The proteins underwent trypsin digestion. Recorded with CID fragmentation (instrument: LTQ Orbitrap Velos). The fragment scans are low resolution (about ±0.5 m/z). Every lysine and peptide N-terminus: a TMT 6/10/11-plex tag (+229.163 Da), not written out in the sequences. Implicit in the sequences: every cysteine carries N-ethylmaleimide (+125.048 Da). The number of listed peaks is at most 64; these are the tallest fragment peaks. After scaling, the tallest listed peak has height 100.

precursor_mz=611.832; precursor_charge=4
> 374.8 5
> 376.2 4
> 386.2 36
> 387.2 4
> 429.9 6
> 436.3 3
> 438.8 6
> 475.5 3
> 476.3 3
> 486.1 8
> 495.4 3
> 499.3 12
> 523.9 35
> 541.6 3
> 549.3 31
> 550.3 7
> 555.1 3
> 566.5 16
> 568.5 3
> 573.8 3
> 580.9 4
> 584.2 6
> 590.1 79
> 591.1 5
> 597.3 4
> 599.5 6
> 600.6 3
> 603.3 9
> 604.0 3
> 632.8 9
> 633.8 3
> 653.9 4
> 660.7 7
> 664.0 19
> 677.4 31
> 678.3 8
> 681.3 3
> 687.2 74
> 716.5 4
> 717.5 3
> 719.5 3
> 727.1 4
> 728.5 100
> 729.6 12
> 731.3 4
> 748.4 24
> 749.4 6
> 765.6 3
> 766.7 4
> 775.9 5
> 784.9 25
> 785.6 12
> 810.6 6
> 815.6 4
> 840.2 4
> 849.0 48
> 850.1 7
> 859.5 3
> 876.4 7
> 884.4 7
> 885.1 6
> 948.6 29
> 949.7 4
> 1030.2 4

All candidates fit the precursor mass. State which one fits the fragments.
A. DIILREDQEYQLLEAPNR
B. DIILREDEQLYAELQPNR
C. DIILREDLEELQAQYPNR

C, that is, DIILREDLEELQAQYPNR. Matched fragment ions of the b and y series: 4 for A, 5 for B and 18 for C.

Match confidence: almost certain
Peak identities: 386.2 y3+ | 387.2 y3+ M+1 | 549.3 y4+ | 550.3 y4+ M+1 | 664.0 b9++ | 677.4 y5+ | 678.3 y5+ M+1 | 728.5 b10++ | 731.3 y6-NH3+ | 748.4 y6+ | 749.4 y6+ M+1 | 784.9 b11++ | 849.0 b12++ | 876.4 y7+ | 948.6 b14++